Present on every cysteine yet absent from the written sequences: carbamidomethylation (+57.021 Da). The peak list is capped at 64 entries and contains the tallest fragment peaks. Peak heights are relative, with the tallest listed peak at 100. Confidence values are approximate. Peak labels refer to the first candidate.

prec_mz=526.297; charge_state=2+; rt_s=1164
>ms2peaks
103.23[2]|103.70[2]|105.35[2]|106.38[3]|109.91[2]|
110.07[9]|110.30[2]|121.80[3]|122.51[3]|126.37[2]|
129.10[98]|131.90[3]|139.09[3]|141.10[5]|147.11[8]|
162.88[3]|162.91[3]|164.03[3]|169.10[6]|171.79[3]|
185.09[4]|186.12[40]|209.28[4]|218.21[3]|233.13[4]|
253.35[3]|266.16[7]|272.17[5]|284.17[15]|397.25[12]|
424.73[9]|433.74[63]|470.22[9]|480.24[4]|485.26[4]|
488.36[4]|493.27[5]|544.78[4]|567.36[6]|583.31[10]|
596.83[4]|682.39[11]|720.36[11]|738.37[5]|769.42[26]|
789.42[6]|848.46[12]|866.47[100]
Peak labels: 147.11 -> y1 +K; 284.17 -> y2 +H; 397.25 -> y3 +L; 567.36 -> y5 +AV; 682.39 -> y6 +D; 769.42 -> y7 +S; 866.47 -> y8 +P; 433.74 -> y8^2; 186.12 -> b2 +GK; 129.10 -> y1-H2O; 266.16 -> y2-H2O; 848.46 -> y8-H2O; 424.73 -> y8-H2O^2; 169.10 -> b2-NH3; 185.09 -> internal-PS; 470.22 -> internal-PSDAV; 583.31 -> internal-PSDAVL; 110.07 -> imm. H
Peptide: GKPSDAVLHK [0.99]
Elemental formula: C46H78N14O14
Bond coverage: 7 of 9
Source protein: succinate dehydrogenase (Fjoh_0676, A5FM52)
Position in protein: 641-650
Taxon: Flavobacterium johnsoniae
Neutral mass: 1050.579 Da

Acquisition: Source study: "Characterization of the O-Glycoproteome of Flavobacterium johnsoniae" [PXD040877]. The sample is from Flavobacterium johnsoniae UW101. The protease used was trypsin. The spectra were recorded on Orbitrap Fusion Lumos.